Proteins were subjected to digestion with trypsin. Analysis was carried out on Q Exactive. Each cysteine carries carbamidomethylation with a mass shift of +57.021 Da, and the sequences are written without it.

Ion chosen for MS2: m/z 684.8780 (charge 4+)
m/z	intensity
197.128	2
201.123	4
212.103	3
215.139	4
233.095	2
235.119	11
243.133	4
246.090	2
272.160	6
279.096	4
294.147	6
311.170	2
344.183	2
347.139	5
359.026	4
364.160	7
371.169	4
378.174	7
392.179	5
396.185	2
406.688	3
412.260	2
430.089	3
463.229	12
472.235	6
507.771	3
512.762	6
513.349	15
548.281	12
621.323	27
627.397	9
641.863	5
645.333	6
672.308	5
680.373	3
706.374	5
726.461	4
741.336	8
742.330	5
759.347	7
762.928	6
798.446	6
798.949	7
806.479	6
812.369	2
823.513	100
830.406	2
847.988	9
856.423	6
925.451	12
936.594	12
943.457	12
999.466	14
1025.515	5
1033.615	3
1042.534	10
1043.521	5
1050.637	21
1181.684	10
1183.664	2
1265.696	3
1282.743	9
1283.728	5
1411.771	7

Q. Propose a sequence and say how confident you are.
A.
* LAPHEPPNSVVALETMNLPVNPIKR [confident]

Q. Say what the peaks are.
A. 513.35 y4, 627.40 y5, 726.46 y6, 823.51 y7, 412.26 y7++, 936.59 y8, 1050.64 y9, 1181.68 y10, 1282.74 y11, 641.86 y11++, 1411.77 y12, 762.93 y13++, 798.45 y14++, 847.99 y15++, 548.28 b5, 645.33 b6, 856.42 b8, 943.46 b9, 472.24 b9++, 1042.53 b10, 806.48 y7-NH3, 1033.62 y9-NH3, 1265.70 y11-NH3, 925.45 b9-H2O, 463.23 b9-H2O++, 1025.52 b10-NH3, 512.76 b10-H2O++, 680.37 precursor-H2O++++, 197.13 int. PV, 212.10 int. PN, 215.14 int. LE-CO, 233.10 int. TM, 235.12 int. PH, 243.13 int. LE, 246.09 int. MN, 311.17 int. PVN, 344.18 int. LET, 347.14 int. TMN, 364.16 int. PHE, 396.19 int. PPNS, 672.31 int. PHEPPN, 798.95 y14++ iso1

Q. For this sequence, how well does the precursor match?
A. The calculated value is m/z 684.8771, and the resulting error is +1.3 ppm.

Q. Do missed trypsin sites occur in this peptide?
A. 1 (after K24).